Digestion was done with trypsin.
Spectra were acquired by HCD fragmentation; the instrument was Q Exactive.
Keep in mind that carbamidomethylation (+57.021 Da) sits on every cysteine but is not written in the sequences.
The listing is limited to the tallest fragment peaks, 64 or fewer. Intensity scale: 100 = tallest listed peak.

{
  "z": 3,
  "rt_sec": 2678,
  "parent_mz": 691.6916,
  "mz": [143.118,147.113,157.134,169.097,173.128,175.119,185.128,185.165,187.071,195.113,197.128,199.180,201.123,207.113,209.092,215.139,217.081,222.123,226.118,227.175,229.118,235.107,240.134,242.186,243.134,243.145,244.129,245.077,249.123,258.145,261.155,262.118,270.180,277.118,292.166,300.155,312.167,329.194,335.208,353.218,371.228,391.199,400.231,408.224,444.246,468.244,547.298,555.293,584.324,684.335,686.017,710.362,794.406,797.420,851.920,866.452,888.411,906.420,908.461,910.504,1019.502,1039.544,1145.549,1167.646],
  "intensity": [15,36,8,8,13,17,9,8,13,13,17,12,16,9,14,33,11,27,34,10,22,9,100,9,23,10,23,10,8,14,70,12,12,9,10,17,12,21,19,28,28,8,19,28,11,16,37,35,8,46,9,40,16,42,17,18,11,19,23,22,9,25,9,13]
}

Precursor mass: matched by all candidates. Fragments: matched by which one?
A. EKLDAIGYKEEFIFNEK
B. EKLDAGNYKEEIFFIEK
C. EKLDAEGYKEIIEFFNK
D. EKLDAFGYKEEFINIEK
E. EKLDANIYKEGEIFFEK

C

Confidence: 0.99
Annotated peaks: b2-H2O (240.134), y2 (261.155), y5 (684.335), y6 (797.420), y1 (147.113), y4 (555.293), internal EI-CO (215.139), y3 (408.224), b3-H2O (353.218), b3 (371.228), y8 (1039.544), y15²⁺ (908.461), y2-NH3 (244.129), internal EI (243.134), y7 (910.504), internal LD (229.118), b8 (906.420), internal LDA (300.155), y14²⁺ (851.920), internal LD-CO (201.123), y13²⁺ (794.406), b4-H2O (468.244), b2 (258.145), internal DA (187.071), y9 (1167.646), internal II-CO (199.180), internal FN (262.118), b8-H2O (888.411), internal YK (292.166), internal II (227.175), y2-H2O (243.145), internal EF (277.118), internal KL (242.186), prec-NH3³⁺ (686.017), b10-H2O (1145.549), y3-NH3 (391.199), y9²⁺ (584.324), internal EF-CO (249.123)